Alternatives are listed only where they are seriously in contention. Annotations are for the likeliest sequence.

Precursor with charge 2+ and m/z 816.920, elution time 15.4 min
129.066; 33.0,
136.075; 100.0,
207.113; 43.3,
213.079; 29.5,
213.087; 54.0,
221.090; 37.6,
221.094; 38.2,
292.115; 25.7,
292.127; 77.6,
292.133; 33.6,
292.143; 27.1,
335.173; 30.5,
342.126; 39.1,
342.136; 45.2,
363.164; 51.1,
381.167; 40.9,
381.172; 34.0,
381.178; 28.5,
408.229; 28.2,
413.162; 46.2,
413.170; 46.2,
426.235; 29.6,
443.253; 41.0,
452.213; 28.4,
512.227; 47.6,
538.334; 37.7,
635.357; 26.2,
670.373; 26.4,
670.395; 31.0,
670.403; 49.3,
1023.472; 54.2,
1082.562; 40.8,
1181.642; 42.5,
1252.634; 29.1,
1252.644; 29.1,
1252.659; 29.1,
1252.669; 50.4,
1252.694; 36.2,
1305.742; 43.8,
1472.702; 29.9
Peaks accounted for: 381.178: y4 | 452.213: y5 +A | 443.253: b4 | 670.395: b6 +IN | 1082.562: b10 | 1252.659: b12 +VA | 426.235: b4-NH3 | 538.334: b5-H2O | 292.133: int(AYG) | 413.170: int(PDEA) | 136.075: immonium Y
Proposed peptides:
1. LNKSINPDEAVAYGAA: 90%
Modified residues: none | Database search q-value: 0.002 | Measured neutral mass: 1631.825 Da | Residues the ladder does not order: L1-S4, I5-N6, P7-A10, Y13-A16

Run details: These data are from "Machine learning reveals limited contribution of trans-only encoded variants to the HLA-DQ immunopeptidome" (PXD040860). Sample organism: Homo sapiens. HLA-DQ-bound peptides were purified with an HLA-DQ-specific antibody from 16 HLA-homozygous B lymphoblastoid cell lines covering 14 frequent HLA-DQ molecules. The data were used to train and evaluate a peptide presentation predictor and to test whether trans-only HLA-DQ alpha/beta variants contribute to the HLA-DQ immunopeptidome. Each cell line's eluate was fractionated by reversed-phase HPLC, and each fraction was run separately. Sample conditions: run type: fraction series; strain: IHW09023; material: HLA-homozygous B lymphoblastoid cells; medium: RPMI with 15% fetal bovine serum and sodium pyruvate; extract: HLA-DQ-bound peptides (SPVL3 antibody affinity eluate); fraction: RP-HPLC fraction 20. Enzyme field: none; sample not digested. MS used: TripleTOF 5600.